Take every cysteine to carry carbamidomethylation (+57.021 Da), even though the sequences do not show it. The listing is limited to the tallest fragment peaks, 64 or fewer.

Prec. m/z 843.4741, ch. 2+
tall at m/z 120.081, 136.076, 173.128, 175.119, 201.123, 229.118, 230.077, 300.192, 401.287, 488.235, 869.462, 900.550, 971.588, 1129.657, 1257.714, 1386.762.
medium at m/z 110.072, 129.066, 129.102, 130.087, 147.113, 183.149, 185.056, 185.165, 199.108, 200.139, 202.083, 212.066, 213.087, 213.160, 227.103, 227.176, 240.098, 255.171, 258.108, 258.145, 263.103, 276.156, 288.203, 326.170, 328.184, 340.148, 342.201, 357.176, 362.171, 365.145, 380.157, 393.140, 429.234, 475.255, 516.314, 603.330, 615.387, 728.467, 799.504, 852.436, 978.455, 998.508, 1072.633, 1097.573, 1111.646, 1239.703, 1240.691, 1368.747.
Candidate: SLVEQGTATALVDLLR
Reliability: 99%
Molecular formula: C73H128N20O25
Monoisotopic mass: 1684.9359 Da
Bond coverage: 14 of 15
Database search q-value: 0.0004
Identified fragments: 175.12: y1+, 288.20: y2+, 401.29: y3+, 516.31: y4+, 615.39: y5+, 728.47: y6+, 799.50: y7+, 900.55: y8+, 971.59: y9+, 1072.63: y10+, 1129.66: y11+, 1257.71: y12+, 1386.76: y13+, 201.12: b2+, 300.19: b3+, 429.23: b4+, 1111.65: y11-H2O+, 1239.70: y12-H2O+, 1240.69: y12-NH3+, 1368.75: y13-H2O+, 173.13: a2+, 185.17: internal LV-CO, 213.16: internal LV, 227.18: internal LL, 229.12: internal VE, 240.10: internal EQ-H2O, 258.11: internal EQ, 328.18: internal LVD, 342.20: internal LVE, 357.18: internal VEQ

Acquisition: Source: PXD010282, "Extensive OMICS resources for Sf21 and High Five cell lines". Species listed for the study: Spodoptera frugiperda and Trichoplusia ni. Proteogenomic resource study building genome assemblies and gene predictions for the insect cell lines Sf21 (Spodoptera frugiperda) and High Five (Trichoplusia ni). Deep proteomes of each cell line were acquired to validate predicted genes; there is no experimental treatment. The sample: strain: Sf21; material: cells; extract: tryptic peptides, high pH reversed-phase prefractionated; method: MaxQuant Andromeda peak list, HCD FTMS. Digested with trypsin. Fragments with a clear isotope pattern were recalculated as singly charged ions.